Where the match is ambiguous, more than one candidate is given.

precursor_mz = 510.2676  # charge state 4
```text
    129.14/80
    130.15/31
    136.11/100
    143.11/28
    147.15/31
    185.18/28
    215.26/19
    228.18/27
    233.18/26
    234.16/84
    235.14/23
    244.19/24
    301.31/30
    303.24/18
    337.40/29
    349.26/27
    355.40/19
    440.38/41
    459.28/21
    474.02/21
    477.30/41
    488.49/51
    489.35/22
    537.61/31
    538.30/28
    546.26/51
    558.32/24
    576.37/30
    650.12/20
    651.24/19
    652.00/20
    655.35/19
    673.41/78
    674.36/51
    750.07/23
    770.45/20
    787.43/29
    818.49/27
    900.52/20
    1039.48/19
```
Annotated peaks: 147.15 y1 +K | 234.16 y2 +S | 349.26 y3 +D | 477.30 y4 +K | 576.37 y5 +V | 673.41 y6 +P | 337.40 y6^2 | 787.43 y7 +N | 900.52 y8 +L | 655.35 y11^2 +M[+15.9949]YV | 1039.48 b9 | 129.14 y1-18 | 459.28 y4-18 | 558.32 y5-18 | 770.45 y7-17 | 136.11 Imm-Y
Top candidate: MGVGRLDM[+15.9949]YVLNPVKDSK (0.90) or M[+15.9949]GVGRLDMYVLNPVKDSK (0.05)
These differ only in where the modification sits.
Monoisotopic mass: 2037.0387 Da | Intensity explained: 49% | Backbone bonds with an ion: 10 of 17 | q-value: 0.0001 | Protein: Microtubule-associated protein 1A (Map1a, Q9QYR6) | Measured neutral mass: 2037.041 Da | Residues whose order the peaks leave open: M1-D7, M8-Y9

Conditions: Sample species: Mus musculus. Sample conditions: strain: Swiss; material: brain synaptic membrane fraction; time: postnatal day 15; extract: immunoprecipitation, on-bead tryptic digest. Cleavage enzyme: trypsin. The fragmentation method was HCD, and the measurements were made on Orbitrap Fusion Lumos. Fragment tolerance: 0.5 m/z.